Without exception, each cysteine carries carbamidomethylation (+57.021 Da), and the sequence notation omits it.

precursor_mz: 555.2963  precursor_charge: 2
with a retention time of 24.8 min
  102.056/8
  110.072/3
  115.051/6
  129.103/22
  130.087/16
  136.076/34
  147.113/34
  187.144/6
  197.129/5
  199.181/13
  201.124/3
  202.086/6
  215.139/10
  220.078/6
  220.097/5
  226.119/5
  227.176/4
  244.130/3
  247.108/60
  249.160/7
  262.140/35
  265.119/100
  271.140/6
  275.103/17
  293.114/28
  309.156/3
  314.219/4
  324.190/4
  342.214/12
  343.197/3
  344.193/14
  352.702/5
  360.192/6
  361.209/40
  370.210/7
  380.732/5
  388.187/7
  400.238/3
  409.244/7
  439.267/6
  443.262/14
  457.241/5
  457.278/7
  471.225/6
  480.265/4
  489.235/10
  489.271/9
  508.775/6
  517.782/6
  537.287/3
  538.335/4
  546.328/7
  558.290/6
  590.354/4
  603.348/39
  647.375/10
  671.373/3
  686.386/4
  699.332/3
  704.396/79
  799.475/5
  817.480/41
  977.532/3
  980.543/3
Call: EYLTK[GG]VDK
Match confidence: 99%
Elemental formula: C49H80N12O17 | Theoretical neutral mass: 1108.5764 Da | Intensity explained: 74% | Bond coverage: 7 of 7 | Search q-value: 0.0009 | Protein: Clathrin heavy chain 1 (CLTC, Q00610) | Protein positions: 1605-1612 | Protein's organism: Homo sapiens | Order not fixed by the main ion series: none
Matched peaks: {"a1": 102.056, "y1-H2O": 129.103, "y1-NH3": 130.087, "immonium Y": 136.076, "y1": 147.113, "int(LT-CO)": 187.144, "int(LT-H2O)": 197.129, "int(LT)": 215.139, "y2-H2O": 244.130, "y2": 262.140, "a2": 265.119, "b2-H2O": 275.103, "b2": 293.114, "int(K[GG]V-CO)": 314.219, "int(K[GG]V)": 342.214, "y3-H2O": 343.197, "int(TK[GG])": 344.193, "y5^2": 352.702, "y3": 361.209, "b3-H2O": 388.187, "y6-H2O^2": 400.238, "y6^2": 409.244, "int(LTK[GG]-H2O)": 439.267, "int(TK[GG]V)": 443.262, "int(K[GG]VD)": 457.241, "int(LTK[GG])": 457.278, "b4-H2O": 489.235, "int(TK[GG]VD)": 558.290, "y4": 603.348, "y5-H2O": 686.386, "y5": 704.396, "y6-H2O": 799.475, "y6": 817.480, "y7": 980.543}

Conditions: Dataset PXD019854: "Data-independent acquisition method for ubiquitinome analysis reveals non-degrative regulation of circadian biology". Source organism: Homo sapiens. Cleavage enzyme: trypsin. These are HCD spectra acquired on Q Exactive.